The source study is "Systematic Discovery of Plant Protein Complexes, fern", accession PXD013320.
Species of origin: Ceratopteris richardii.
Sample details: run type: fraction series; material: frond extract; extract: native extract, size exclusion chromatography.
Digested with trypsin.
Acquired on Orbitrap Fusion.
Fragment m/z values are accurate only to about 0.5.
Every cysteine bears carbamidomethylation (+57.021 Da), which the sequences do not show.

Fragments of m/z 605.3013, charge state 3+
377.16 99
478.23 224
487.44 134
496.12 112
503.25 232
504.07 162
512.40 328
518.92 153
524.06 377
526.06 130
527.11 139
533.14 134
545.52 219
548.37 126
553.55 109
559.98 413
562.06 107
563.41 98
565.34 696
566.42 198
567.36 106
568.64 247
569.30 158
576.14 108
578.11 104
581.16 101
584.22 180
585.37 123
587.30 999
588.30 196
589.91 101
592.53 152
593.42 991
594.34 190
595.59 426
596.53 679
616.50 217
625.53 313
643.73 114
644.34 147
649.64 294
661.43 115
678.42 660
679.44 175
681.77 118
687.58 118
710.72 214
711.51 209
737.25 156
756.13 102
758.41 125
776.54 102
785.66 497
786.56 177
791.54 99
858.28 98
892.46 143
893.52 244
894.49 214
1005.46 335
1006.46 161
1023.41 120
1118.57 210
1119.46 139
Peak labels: 377.16: y3+ +AMR; 478.23: y4+ +T; 565.34: y5+ +S; 678.42: y6+ +L; 791.54: y7+ +I; 737.25: y14++; 785.66: y15++ +P; 524.06: y15+++; 1023.41: b10+; 512.40: b10++; 625.53: b12++ +IL; 661.43: y6-NH3+; 559.98: b11-H2O++; 566.42: y5+ isotope; 679.44: y6+ isotope
Best match: EDPSVHGPGFILSTAMR [very high]
Modified residues: none
Elemental formula: C79H124N22O25S
Calculated monoisotopic mass: 1812.8829 Da
Precursor error: -0.4 ppm
Backbone bonds with an ion: 7 of 16
Protein: Sucrose-phosphate synthase (KP509_18G044300, A0A8T2SQR9)
Position in protein: 813-829
Organism: Ceratopteris richardii
Precursor neutral mass: 1812.882 Da
Residues whose order the peaks leave open: E1-D2, S4-F10, A15-R17